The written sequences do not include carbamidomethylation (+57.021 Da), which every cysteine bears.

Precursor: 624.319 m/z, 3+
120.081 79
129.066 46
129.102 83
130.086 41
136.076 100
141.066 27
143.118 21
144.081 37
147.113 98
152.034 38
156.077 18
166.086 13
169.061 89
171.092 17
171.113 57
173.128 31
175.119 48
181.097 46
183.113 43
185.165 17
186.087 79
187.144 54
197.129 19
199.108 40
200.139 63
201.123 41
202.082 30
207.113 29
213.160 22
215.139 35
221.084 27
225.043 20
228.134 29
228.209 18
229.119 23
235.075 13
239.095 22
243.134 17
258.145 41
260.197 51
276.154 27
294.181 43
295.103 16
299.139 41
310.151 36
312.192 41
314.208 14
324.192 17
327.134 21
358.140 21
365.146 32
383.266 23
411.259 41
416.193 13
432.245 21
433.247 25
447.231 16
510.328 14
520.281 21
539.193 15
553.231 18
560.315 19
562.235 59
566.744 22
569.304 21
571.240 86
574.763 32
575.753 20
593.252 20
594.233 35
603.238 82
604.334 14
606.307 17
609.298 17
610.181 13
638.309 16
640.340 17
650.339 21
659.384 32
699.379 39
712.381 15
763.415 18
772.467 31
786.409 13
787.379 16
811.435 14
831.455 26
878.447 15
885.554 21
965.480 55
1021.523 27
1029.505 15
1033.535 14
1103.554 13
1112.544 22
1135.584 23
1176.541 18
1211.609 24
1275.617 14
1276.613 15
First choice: GQPTLVVM[Oxidation]ELM[Oxidation]AHGDLK 99%
Modifications: oxidation on M8 and oxidation on M11; Matched intensity: 22%; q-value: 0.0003; Source protein: Insulin receptor (INSR, P06213); Residues: 1096-1112; Species: Homo sapiens; Neutral mass: 1869.935 Da
Peak assignments: y1-H2O at 129.10 | y1-NH3 at 130.09 | y1 at 147.11 | b2-NH3 at 169.06 | b2 at 186.09 | y2 at 260.20 | y5-H2O²⁺ at 276.15 | y4 at 432.25 | y5 at 569.30 | y11-CH4SO²⁺ at 606.31 | y11²⁺ at 638.31 | y6 at 640.34 | y7 at 787.38 | y9 at 1029.51 | y10-CH4SO at 1112.54 | y10 at 1176.54 | y11-CH4SO at 1211.61 | y11 at 1275.62 | y11+i at 1276.61

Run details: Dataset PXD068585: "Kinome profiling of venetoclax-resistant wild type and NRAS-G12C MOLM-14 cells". The sample derives from Homo sapiens. The study asks how acute myeloid leukemia cells become resistant to venetoclax and gilteritinib, with RAS pathway stimulation as the suspected cause. Kinome profiling by multiplexed kinase inhibitor bead enrichment compared MOLM-14 cells with wild type or G12C-mutant NRAS, either treatment-naive or venetoclax resistant. Conditions of this sample: strain: MOLM-14; material: cells; genotype: NRAS G12C; extract: multiplexed kinase inhibitor bead enrichment. Proteolytic enzyme: trypsin. Note that the data were acquired on Q Exactive HF with HCD fragmentation.